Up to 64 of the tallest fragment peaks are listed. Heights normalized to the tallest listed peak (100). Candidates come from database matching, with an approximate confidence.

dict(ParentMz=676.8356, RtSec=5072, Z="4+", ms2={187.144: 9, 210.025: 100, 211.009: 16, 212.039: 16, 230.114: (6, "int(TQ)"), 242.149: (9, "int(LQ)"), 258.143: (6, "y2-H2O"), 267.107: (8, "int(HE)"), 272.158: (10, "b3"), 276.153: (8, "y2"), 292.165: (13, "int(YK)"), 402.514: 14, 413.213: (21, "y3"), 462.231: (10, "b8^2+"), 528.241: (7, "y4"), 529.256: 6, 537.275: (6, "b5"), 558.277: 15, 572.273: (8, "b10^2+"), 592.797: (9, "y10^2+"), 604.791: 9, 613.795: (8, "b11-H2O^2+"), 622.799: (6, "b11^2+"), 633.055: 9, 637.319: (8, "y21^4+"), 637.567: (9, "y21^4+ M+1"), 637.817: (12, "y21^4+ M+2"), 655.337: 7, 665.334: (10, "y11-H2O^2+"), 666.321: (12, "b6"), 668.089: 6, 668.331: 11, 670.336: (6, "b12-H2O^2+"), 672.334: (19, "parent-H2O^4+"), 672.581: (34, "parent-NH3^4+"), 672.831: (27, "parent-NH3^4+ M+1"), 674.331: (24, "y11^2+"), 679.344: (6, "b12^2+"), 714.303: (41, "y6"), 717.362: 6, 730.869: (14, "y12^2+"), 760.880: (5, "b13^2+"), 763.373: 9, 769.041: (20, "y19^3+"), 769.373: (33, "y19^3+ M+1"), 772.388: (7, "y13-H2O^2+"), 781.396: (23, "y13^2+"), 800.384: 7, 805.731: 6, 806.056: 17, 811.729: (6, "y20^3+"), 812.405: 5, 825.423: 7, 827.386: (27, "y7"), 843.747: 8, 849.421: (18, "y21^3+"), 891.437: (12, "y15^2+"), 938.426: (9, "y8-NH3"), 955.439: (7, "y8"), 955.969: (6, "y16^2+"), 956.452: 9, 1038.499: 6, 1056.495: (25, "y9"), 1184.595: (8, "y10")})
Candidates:
1) SALQHEKEGYTIYKTQLGEDHEK, firm, 99%
PTMs: none | Molecular formula: C118H182N32O41 | Monoisotopic mass: 2703.3140 Da | Error: -0.3 ppm | Share of listed intensity explained: 65% | Bonds covered: 18 of 22 | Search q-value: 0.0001 | Observed mass: 2703.313 Da

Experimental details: Species listed for the study: Homo sapiens and Mus musculus. Proteolysis: trypsin. The mass spectrometer used for acquisition was Q Exactive.